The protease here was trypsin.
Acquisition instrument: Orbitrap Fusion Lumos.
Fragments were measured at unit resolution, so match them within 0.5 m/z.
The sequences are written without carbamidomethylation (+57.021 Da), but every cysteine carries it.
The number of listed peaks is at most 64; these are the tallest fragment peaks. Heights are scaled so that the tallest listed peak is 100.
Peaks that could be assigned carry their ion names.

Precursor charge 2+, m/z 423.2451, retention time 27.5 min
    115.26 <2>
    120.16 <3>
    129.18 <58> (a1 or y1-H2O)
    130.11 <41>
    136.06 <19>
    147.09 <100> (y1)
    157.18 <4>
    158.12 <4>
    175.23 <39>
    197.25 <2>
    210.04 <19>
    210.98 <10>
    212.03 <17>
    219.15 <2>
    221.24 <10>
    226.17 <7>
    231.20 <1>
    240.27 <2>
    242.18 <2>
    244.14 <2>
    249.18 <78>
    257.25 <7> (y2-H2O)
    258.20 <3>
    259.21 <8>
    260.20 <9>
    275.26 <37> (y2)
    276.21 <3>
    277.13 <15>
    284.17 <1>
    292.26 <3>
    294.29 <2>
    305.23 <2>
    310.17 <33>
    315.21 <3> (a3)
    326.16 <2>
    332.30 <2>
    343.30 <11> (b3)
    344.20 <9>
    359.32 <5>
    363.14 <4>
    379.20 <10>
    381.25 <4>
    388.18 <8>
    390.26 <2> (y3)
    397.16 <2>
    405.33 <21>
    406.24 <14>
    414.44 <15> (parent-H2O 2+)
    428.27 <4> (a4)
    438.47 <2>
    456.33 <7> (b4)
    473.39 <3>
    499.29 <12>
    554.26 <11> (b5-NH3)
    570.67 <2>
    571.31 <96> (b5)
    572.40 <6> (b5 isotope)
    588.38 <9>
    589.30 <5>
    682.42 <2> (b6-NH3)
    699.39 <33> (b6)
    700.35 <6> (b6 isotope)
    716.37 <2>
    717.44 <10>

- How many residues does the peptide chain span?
  Length: 7 residues.

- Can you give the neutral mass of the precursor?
  Result 844.476 Da; calc: (m/z − 1.00728) × 2.

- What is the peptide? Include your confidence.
  RGEIDKK 95%

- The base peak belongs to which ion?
  That's y1 at m/z 147.09, in other words the last residue (K), charge 1+.

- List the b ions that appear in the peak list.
  b3, b4, b5 and b6.

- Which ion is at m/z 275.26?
  mz=275.26; ion=y2; description=the last 2 residues (KK), charge 1+

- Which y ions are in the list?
  y1, y2 and y3.